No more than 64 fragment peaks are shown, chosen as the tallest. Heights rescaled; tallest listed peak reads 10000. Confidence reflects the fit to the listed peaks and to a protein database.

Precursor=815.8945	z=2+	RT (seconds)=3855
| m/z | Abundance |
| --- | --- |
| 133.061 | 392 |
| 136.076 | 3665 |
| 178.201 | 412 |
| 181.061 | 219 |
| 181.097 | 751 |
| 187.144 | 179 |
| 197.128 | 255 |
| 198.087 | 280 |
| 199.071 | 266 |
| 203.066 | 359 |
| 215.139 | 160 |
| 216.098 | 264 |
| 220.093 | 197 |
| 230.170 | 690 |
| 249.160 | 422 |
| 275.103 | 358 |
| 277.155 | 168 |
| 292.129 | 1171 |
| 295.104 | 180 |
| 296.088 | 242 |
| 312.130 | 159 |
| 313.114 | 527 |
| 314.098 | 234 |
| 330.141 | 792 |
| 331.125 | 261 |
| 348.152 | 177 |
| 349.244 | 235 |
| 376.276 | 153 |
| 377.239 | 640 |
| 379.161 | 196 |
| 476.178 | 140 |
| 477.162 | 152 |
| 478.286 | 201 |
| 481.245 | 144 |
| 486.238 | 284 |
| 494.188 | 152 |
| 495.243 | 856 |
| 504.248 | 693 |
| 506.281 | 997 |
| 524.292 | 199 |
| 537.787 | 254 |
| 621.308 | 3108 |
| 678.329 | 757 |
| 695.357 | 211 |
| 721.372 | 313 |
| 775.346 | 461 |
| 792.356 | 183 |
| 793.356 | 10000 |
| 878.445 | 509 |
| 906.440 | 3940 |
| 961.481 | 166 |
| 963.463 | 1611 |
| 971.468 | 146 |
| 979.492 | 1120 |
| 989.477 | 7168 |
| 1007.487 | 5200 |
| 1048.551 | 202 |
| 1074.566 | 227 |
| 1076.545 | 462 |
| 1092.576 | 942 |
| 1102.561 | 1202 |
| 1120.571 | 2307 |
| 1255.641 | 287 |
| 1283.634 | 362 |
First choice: (tmt)-FEDGDLTLYQSN
Probability correct: 0.99
Chemical formula: C69[13C]4H108N15[15N]O26 | Theoretical neutral mass: 1629.7725 Da | Matched intensity: 83% | Cleavages seen: 11 of 11 | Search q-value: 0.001 | Observed mass: 1629.774 Da
Fragment matches:
  133.061 y1
  136.076 Y immonium
  187.144 internal-LT-CO
  197.128 internal-LT-H2O
  198.087 internal-QS-H2O
  203.066 y2-NH3
  215.139 internal-LT
  216.098 internal-QS
  220.093 y2
  230.170 whole tag
  249.160 internal-LY-CO
  277.155 internal-LY
  292.129 internal-YQ
  330.141 y3-H2O
  331.125 y3-NH3
  348.152 y3
  349.244 a1
  377.239 b1
  379.161 internal-YQS
  478.286 a2
  494.188 y4-NH3
  506.281 b2
  621.308 b3
  678.329 b4
  775.346 b5-H2O
  793.356 b5
  878.445 a6
  906.440 b6
  979.492 a7
  989.477 b7-H2O
  1007.487 b7
  1092.576 a8
  1102.561 b8-H2O
  1120.571 b8
  1255.641 a9
  1283.634 b9

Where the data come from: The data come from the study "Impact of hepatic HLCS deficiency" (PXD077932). Source organism: Mus musculus. Sample details: run type: fraction series; material: liver; genotype: Hlcs floxed; time: 24 h fasted; tmt mix: eGFP-injected control and iCre-injected Hlcs liver knockout; fraction: 19. Protease used: trypsin. Data were collected with HCD fragmentation on Orbitrap Fusion Lumos.